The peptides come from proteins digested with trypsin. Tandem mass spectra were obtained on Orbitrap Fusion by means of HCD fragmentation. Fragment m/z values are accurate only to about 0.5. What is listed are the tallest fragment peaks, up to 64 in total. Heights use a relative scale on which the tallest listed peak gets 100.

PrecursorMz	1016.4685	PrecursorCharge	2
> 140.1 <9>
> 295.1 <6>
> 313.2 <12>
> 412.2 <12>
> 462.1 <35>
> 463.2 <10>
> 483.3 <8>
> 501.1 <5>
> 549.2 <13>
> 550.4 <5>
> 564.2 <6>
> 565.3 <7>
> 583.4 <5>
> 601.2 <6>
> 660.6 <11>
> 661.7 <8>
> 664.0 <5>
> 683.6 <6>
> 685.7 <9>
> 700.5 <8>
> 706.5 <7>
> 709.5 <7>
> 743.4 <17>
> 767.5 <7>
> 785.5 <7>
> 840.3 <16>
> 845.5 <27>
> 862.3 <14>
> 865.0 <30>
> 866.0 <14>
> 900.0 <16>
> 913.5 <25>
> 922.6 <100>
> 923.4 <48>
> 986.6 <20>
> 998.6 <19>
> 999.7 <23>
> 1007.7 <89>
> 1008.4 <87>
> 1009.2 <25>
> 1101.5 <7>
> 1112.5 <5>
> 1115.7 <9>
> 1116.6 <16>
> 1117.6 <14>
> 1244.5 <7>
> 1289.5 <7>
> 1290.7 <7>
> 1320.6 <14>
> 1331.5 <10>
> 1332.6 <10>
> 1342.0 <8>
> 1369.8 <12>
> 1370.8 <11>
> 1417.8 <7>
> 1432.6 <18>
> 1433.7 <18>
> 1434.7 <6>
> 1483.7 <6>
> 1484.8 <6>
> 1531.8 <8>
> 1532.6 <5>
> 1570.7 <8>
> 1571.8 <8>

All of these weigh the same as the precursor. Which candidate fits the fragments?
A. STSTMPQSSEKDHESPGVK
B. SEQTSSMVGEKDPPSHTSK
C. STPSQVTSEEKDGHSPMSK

Selected: C, STPSQVTSEEKDGHSPMSK. b and y ions with a match: 2 for A, 2 for B and 16 for C.

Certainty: very high, 99%
Peak assignments: y17(2+) 922.6 | precursor-H2O(2+) 1007.7 | precursor-NH3(2+) 1008.4 | y4 462.1 | y16-H2O(2+) 865.0 | y17-H2O(2+) 913.5 | y9 986.6 | y13 1432.6 | y13 iso1 1433.7 | y7 743.4 | y8-H2O 840.3 | b17(2+) 900.0 | y5 549.2 | y12 1331.5 | y12 iso1 1332.6 | y4 iso1 463.2 | y10 1115.7 | y14 1531.8 | b15 iso1 1571.8 | b5-H2O 483.3 | b15 1570.7 | y11 1244.5 | b12 iso1 1290.7 | b12 1289.5 | b14 iso1 1484.8 | b14 1483.7 | b6-NH3 583.4 | y14 iso1 1532.6 | b5 501.1